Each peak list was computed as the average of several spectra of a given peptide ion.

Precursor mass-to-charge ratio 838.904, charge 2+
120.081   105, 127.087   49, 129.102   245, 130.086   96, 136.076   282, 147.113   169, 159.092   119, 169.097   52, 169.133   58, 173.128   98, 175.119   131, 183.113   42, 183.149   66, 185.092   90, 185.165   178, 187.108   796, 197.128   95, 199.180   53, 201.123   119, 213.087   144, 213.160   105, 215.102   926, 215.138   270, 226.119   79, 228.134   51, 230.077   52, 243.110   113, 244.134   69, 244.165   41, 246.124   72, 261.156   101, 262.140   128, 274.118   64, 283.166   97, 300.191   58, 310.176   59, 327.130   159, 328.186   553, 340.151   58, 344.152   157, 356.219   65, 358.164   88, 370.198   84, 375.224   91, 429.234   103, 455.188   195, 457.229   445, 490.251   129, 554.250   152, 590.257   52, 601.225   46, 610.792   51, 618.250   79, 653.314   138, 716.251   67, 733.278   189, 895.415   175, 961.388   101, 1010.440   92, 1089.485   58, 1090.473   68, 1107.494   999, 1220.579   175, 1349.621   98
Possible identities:
- DVIELPDNQYDLDK (prob. 0.99)
Modifications: none
Chemical formula: C73H113N17O28
Theoretical neutral mass: 1675.7941 Da
Share of listed intensity explained: 75%
Residues whose order the peaks leave open: D1-V2, N8-Q9
Assignments: 129.102 is y1-H2O, 130.086 is y1-NH3, 136.076 is immonium Y, 147.113 is y1, 185.092 is internal-PD-CO, 185.165 is internal-VI-CO, 187.108 is a2, 213.087 is internal-PD, 213.160 is internal-VI, 215.102 is b2, 230.077 is internal-DN, 243.110 is internal-NQ, 262.140 is y2, 300.191 is a3, 310.176 is b3-H2O, 327.130 is internal-PDN, 328.186 is b3, 356.219 is internal-IEL, 375.224 is y3, 429.234 is a4, 455.188 is internal-PDNQ, 457.229 is b4, 490.251 is y4, 554.250 is y9^2, 610.792 is y10^2, 618.250 is internal-PDNQY, 653.314 is y5, 733.278 is internal-PDNQYD, 895.415 is y7, 1010.440 is y8, 1089.485 is y9-H2O, 1090.473 is y9-NH3, 1107.494 is y9, 1220.579 is y10, 1349.621 is y11

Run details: This sample is of Escherichia coli origin. Fragmentation used: HCD.